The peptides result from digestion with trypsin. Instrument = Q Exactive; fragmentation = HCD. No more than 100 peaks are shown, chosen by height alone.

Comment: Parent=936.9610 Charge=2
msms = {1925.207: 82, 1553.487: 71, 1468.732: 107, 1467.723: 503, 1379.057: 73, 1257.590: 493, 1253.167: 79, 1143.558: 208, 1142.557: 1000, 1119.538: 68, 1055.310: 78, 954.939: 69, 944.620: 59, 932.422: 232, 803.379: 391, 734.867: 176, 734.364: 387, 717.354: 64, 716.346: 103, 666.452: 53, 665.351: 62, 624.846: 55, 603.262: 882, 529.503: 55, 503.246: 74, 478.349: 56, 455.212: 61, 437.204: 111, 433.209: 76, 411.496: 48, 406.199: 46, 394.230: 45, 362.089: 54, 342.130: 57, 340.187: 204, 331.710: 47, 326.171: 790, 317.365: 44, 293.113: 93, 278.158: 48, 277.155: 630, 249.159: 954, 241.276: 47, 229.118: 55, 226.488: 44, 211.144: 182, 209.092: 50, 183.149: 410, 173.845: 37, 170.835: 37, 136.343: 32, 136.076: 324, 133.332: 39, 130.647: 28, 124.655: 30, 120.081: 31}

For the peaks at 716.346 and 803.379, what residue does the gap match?
The gap is 87.033, which matches serine (S), residue mass 87.032.

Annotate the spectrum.
y5 = 603.262; y6 +L = 716.346; y7 +S = 803.379; y8 +E = 932.422; y10 +PL = 1142.557; y11 +D = 1257.590; y13 +PI = 1467.723; y13^2 = 734.364; b2 +LY = 277.155; b3 +E = 406.199; b4 +P = 503.246; a2 = 249.159; int(PI-CO) = 183.149; int(PI) = 211.144; int(ID) = 229.118; int(YE) = 293.113; int(PID) = 326.171; int(EPI) = 340.187; int(PDE) = 342.130; int(EPID) = 455.212; int(PIDPLE) = 665.351; imm(Y) = 136.076; b2 M+1 = 278.158; y6 M+1 = 717.354; y13^2 M+1 = 734.867; y10 M+1 = 1143.558; y13 M+1 = 1468.732

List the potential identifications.
LYEPIDPLESLPDEDK, very high